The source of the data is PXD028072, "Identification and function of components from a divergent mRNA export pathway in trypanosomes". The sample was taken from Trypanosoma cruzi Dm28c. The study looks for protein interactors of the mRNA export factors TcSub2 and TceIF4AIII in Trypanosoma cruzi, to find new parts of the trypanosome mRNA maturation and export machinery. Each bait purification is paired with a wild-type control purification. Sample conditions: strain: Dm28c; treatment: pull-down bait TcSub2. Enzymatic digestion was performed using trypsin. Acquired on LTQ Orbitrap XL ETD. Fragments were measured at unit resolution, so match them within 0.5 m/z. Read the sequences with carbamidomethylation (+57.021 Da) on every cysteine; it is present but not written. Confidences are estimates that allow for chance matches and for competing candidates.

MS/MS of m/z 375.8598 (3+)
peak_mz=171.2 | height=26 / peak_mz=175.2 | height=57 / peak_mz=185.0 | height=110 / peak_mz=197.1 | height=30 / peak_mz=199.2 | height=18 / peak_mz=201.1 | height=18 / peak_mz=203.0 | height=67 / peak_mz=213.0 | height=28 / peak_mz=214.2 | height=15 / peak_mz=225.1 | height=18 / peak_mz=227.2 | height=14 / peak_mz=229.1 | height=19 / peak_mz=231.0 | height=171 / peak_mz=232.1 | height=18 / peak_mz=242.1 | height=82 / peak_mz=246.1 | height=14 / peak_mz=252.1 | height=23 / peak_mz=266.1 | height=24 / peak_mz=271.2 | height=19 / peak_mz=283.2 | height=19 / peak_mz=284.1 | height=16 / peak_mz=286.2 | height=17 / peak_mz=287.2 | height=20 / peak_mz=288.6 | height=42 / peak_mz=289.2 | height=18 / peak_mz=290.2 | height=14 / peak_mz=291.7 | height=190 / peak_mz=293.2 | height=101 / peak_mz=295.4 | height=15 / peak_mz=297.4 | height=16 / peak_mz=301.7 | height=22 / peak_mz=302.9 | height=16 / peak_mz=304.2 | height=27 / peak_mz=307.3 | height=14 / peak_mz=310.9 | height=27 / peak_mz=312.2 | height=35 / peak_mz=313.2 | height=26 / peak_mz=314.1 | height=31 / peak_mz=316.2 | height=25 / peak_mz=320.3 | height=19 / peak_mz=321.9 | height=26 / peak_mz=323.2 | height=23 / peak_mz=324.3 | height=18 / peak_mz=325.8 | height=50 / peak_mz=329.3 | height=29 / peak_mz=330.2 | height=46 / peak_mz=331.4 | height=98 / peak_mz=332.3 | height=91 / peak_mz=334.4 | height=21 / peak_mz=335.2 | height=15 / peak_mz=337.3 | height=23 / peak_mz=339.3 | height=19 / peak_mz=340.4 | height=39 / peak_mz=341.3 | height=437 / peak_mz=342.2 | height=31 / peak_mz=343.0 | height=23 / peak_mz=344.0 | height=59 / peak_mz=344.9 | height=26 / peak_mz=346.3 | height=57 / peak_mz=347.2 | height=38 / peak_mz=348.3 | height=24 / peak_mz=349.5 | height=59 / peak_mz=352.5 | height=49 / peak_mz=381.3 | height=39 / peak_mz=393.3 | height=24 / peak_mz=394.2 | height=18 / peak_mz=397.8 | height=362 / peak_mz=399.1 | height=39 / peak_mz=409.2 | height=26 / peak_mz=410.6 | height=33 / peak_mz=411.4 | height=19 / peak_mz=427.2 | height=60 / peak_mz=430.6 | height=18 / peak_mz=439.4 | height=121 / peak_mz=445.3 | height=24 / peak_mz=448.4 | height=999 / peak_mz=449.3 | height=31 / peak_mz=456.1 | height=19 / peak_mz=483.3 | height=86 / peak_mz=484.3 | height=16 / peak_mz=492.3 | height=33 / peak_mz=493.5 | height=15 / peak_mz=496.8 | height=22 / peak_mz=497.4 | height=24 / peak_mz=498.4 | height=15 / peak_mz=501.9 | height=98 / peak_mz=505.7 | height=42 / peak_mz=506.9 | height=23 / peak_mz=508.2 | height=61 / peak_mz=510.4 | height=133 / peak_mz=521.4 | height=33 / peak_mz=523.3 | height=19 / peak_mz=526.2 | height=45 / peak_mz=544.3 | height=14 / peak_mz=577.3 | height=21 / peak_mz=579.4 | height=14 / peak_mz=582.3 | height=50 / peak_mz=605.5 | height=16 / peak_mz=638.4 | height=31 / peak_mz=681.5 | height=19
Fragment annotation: 175.2 [y1 +R], 312.2 [y2 +H], 185.0 [y3(2+) +G], 483.3 [y4 +N], 242.1 [y4(2+)], 582.3 [y5 +V], 291.7 [y5(2+)], 341.3 [y6(2+) +V], 397.8 [y7(2+) +L], 448.4 [y8(2+) +T], 231.0 [b2 +DD], 445.3 [b4 +TL], 439.4 [y8-18(2+)], 213.0 [b2-18], 427.2 [b4-18], 484.3 [y4 isotope]
Possible identities:
#1 DDTLVVNGHR, probability 0.99
Modified residues: none; Calculated monoisotopic mass: 1124.5574 Da; Precursor mass error: +0.1 ppm; Bonds covered: 8 of 9; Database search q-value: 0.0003; Observed mass: 1124.558 Da; Order not fixed by the main ion series: none